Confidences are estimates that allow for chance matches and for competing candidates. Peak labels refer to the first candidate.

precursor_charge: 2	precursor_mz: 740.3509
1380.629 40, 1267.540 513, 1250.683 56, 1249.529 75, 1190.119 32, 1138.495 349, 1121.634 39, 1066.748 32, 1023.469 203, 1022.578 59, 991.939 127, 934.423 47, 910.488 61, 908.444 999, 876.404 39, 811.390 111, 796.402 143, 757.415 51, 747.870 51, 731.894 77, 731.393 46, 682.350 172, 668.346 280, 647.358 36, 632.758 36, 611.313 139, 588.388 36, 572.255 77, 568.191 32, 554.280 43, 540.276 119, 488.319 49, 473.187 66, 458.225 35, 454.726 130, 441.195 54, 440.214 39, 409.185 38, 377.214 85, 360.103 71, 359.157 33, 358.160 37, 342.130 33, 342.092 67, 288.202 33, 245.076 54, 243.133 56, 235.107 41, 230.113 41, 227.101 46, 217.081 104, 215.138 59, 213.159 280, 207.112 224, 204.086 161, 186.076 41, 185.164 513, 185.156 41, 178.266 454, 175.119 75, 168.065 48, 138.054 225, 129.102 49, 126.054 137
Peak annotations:
175.119,y1
185.164,a2
207.112,int AY-CO
213.159,b2
215.138,int LE-CO
217.081,int ED-CO
227.101,int PE
235.107,int AY
243.133,int LE
245.076,int ED
342.092,int EDD-H2O
342.130,int DPE
358.160,int LED
360.103,int EDD
377.214,y3
454.726,y8++
473.187,int LEDD
540.276,y4
572.255,b5
611.313,y5
682.350,y6
811.390,y7
908.444,y8
1023.469,y9
1138.495,y10
1249.529,y11-H2O
1267.540,y11
1380.629,y12
Likeliest peptide: VLEDDPEAAYTTR - 99%
Modified residues: none; Chemical formula: C63H98N16O25; Monoisotopic mass: 1478.6889 Da; Precursor mass error: -1.1 ppm; Intensity explained: 63%; Bonds covered: 11 of 12; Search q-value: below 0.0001; Residues the ladder does not order: none
Looks chimeric with: QTEVLLQPNPNAR, 2+, precursor 740.40. Ions: b2 230.113, b3 359.157, b4 458.225, y6 668.346, y7 796.402, y9 1022.578, y10 1121.634, y11 1250.683

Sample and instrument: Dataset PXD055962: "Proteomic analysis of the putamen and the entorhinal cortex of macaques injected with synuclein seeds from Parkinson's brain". Sample conditions: organism: Papio (baboon). The protein sample was treated with trypsin for digestion. Instrument: Orbitrap Fusion Lumos; fragmentation: HCD.